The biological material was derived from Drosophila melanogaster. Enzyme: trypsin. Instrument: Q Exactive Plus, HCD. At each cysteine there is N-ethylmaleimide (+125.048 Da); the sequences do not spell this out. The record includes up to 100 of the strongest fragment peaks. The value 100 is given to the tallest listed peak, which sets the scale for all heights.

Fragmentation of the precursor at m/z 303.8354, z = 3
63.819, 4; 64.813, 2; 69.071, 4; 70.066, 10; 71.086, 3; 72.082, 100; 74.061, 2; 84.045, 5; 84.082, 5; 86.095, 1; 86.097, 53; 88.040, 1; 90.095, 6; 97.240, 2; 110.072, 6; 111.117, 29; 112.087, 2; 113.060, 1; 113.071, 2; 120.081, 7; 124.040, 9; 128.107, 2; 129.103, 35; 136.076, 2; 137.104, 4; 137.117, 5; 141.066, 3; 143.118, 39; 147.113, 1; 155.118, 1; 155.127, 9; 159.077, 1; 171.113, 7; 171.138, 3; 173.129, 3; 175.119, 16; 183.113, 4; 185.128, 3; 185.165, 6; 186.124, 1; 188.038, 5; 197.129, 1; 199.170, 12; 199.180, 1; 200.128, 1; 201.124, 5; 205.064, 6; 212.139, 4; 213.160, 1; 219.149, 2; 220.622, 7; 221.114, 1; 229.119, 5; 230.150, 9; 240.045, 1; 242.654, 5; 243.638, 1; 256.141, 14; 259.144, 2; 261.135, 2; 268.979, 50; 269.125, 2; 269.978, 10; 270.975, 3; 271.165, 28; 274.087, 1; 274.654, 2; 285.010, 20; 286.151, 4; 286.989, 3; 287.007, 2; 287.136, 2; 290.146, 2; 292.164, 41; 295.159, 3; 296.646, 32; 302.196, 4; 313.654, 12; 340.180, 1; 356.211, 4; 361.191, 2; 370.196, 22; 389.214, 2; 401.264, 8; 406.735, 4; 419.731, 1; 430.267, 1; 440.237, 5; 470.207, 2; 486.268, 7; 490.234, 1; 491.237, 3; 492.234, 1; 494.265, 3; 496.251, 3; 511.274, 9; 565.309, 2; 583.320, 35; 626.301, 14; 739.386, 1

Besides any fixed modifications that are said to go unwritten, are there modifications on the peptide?
None to report.

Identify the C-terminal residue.
Residue: arginine (R).

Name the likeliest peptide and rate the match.
1. AVLDAHQR - 99%

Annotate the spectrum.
[(72.082, "Imm-V"), (84.045, "Imm-Q-NH3"), (86.097, "Imm-L/I"), (88.040, "Imm-D"), (110.072, "Imm-H"), (112.087, "Imm-R-NH3"), (143.118, "a2+"), (171.113, "b2+"), (175.119, "y1+"), (220.622, "y3++"), (256.141, "y4++"), (286.151, "y2-NH3+"), (295.159, "b6-H2O++"), (313.654, "y5++"), (361.191, "y6-H2O++"), (370.196, "y6++"), (419.731, "y7++"), (440.237, "y3+"), (511.274, "y4+"), (626.301, "y5+"), (739.386, "y6+")]